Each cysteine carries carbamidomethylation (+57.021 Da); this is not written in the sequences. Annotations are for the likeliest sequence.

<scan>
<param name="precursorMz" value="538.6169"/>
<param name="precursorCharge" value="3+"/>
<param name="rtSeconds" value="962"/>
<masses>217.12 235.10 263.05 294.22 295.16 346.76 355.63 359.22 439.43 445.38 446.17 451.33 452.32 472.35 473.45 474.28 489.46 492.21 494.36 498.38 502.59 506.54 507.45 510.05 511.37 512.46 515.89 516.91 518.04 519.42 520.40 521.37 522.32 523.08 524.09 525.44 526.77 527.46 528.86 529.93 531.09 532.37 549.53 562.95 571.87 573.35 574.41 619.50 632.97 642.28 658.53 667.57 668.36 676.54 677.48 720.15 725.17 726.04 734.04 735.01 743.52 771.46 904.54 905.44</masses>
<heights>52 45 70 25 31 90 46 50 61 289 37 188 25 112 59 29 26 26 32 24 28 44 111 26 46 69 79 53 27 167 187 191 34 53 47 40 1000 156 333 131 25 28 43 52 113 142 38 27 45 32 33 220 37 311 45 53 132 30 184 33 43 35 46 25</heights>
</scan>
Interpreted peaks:
m/z 676.54: y12++
m/z 667.57: y12-H2O++
m/z 521.37: b9++
m/z 734.04: y13++
m/z 573.35: y5
m/z 571.87: b10++
m/z 472.35: y4
m/z 263.05: b2
m/z 359.22: y3
m/z 511.37: y9++
m/z 904.54: b8
m/z 235.10: a2
m/z 632.97: y11++
m/z 574.41: y5 isotope
m/z 905.44: b8 isotope
Best candidate: FDSSRPVDHTLIAR
How sure: secure, 99%
Mods: none
Share of listed intensity explained: 28%
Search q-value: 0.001
Order not shown by the fragments: S4-R5, P6-D8, I12-R14

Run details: Organism of origin: Trypanosoma brucei brucei TREU927. Sample details: strain: TREU927; material: affinity-purified mitoribosomal small subunit assembly intermediate. Proteolytic enzyme: trypsin. Source instrument: LTQ Orbitrap Elite. Fragment tolerance: 0.5 m/z.